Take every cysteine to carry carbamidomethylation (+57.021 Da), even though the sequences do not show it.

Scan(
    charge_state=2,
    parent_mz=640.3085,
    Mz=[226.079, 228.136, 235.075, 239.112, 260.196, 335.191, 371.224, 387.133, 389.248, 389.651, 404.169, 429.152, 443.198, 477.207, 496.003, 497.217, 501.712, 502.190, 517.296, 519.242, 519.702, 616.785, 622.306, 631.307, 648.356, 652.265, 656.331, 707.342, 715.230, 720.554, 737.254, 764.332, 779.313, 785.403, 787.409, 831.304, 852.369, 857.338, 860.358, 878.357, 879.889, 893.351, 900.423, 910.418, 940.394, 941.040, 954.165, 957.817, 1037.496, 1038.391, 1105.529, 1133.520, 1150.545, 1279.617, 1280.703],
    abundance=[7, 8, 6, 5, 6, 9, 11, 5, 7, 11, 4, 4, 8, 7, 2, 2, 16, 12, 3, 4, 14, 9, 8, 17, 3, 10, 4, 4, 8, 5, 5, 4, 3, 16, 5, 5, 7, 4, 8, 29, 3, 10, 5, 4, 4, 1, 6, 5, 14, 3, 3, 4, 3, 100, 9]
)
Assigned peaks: 631.307 = prec-H2O²⁺, 785.403 = y6, 501.712 = b8-H2O²⁺, 1037.496 = y8, 371.224 = y3-NH3, 477.207 = b4-H2O, 260.196 = y2, 900.423 = y7, 519.242 = y8²⁺, 1133.520 = b9, 517.296 = y4, 1150.545 = y9
Candidate peptides:
#1 EIHDHMEQLK 0.99
Mods: none
Formula: C54H86N16O18S
Bond coverage: 7 of 9
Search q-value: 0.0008
Protein: Nesprin-1 (SYNE1, Q8NF91)
Protein's organism: Homo sapiens
Neutral mass: 1278.602 Da
Residues the ladder does not order: H5-M6, E7-Q8

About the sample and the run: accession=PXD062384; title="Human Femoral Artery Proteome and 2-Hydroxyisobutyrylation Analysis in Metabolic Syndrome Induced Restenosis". The biological source of the sample is Homo sapiens. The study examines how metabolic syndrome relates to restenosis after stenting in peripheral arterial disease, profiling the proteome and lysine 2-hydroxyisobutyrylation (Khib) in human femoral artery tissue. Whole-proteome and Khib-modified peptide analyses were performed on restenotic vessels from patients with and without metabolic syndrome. The digestion used trypsin. Acquisition was done on timsTOF Pro. Charge deconvolution was applied to those fragments whose charge was readable.